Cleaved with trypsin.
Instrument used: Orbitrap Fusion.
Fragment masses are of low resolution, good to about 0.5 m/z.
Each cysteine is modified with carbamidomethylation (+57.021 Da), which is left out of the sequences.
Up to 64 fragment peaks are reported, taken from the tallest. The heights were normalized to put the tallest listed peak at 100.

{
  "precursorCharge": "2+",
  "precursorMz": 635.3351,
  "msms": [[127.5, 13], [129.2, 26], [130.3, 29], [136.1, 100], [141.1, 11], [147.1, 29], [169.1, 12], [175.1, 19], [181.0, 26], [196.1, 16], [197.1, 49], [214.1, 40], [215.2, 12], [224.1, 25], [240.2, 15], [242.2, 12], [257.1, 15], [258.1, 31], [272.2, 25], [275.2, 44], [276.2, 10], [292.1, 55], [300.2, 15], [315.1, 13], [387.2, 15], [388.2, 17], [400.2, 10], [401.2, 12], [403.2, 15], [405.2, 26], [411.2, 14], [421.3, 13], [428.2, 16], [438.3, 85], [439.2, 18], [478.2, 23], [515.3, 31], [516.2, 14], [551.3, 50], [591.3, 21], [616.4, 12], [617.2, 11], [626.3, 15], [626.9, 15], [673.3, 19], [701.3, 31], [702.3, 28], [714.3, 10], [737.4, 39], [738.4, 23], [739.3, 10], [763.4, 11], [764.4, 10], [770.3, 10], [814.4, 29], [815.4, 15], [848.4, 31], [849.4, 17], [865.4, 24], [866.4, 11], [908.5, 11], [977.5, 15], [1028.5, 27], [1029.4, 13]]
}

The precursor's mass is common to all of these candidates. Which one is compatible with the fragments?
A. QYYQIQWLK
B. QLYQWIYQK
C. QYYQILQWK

B fits best. b and y ions matched: 3 for A, 10 for B and 3 for C.

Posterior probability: 0.99
Fragment annotation:
* 147.1 = y1
* 275.2 = y2
* 438.3 = y3
* 551.3 = y4
* 737.4 = y5
* 865.4 = y6
* 1028.5 = y7
* 242.2 = b2
* 405.2 = b3
* 257.1 = y2-H2O
* 258.1 = y2-NH3
* 848.4 = y6-NH3
* 224.1 = b2-H2O
* 387.2 = b3-H2O
* 388.2 = b3-NH3
* 701.3 = b5-H2O
* 814.4 = b6-H2O
* 977.5 = b7-H2O
* 214.1 = a2
* 626.3 = prec-H2O^2
* 136.1 = imm Y
* 439.2 = y3 M+1
* 738.4 = y5 M+1
* 849.4 = y6-NH3 M+1
* 866.4 = y6 M+1
* 1029.4 = y7 M+1